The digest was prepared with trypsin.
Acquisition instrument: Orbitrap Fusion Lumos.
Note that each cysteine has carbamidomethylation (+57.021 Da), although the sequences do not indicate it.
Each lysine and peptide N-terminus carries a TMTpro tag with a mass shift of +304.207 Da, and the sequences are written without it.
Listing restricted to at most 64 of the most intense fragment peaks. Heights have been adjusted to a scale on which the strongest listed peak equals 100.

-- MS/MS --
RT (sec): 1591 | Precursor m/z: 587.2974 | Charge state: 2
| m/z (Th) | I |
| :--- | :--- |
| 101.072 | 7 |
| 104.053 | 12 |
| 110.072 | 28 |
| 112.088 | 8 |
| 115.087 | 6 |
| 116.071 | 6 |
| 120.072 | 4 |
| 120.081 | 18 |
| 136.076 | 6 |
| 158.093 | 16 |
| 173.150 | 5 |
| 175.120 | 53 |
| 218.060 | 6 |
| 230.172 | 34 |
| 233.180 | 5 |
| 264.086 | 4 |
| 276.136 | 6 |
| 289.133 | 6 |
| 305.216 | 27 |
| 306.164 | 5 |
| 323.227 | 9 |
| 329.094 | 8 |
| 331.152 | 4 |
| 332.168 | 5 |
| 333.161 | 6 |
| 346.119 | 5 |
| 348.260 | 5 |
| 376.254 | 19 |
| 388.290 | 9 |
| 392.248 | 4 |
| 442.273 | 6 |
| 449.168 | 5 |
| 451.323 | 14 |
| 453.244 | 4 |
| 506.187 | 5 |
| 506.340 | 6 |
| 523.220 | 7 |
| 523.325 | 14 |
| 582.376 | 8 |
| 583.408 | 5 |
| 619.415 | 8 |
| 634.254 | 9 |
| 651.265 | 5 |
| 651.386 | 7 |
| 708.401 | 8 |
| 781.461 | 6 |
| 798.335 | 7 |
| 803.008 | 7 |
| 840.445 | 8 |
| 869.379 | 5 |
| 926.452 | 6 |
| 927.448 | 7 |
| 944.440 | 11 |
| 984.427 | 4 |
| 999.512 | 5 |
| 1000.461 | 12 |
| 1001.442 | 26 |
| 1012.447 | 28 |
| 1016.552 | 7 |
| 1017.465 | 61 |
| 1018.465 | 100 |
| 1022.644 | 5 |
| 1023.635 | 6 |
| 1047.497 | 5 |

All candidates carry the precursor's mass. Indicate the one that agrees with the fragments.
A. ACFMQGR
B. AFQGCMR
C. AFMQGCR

Pick B, AFQGCMR. The b and y ion matches total 3 for A, 9 for B and 5 for C.

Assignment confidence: 0.99
What each peak is:
101.072: immonium Q
104.053: immonium M
112.088: immonium R-NH3
120.081: immonium F
158.093: y1-NH3
175.120: y1
289.133: y2-NH3
305.216: whole tag
306.164: y2
346.119: QGC internal
348.260: a1
376.254: b1
449.168: y3-NH3
506.187: y4-NH3
523.220: y4
523.325: b2
634.254: y5-NH3
651.265: y5
651.386: b3
708.401: b4
798.335: y6